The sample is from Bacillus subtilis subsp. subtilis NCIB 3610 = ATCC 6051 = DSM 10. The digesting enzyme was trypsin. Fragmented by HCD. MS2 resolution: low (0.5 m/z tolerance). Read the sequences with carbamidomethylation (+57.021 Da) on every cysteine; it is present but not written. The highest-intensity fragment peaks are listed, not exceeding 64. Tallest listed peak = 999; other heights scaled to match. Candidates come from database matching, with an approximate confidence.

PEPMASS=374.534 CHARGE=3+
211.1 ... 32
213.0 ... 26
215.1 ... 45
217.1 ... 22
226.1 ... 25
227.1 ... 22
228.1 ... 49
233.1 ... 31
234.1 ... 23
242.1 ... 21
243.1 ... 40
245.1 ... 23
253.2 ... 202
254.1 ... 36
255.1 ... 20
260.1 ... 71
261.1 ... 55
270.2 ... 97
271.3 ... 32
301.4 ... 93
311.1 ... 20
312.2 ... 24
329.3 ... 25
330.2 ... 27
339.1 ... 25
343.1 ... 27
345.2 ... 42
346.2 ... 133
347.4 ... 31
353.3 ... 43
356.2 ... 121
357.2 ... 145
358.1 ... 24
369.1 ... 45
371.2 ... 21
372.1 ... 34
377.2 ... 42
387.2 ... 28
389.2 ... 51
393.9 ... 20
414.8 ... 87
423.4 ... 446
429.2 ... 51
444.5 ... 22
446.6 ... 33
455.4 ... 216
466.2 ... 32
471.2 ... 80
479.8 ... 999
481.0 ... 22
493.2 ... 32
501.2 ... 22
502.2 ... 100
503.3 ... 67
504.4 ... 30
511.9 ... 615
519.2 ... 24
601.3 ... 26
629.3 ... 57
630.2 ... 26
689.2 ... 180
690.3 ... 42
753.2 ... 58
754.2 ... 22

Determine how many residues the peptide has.
Peptide length = 9 residues.

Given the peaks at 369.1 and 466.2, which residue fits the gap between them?
Spacing 97.1 -> proline (P), residue mass 97.1.

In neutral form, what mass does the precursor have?
1120.580 Da, from (m/z − 1.00728) × 3.

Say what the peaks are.
mz,ion
346.2,y(3)
493.2,y(4)
753.2,y(6)
455.4,y(7)++
511.9,y(8)++
213.0,b(2)
369.1,b(3)
466.2,b(4)
629.3,b(5)
630.2,b(5) 13C
754.2,y(6) 13C

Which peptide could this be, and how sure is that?
VLRPYM[Oxidation]GNR
Probability correct: 99%
Competing matches: none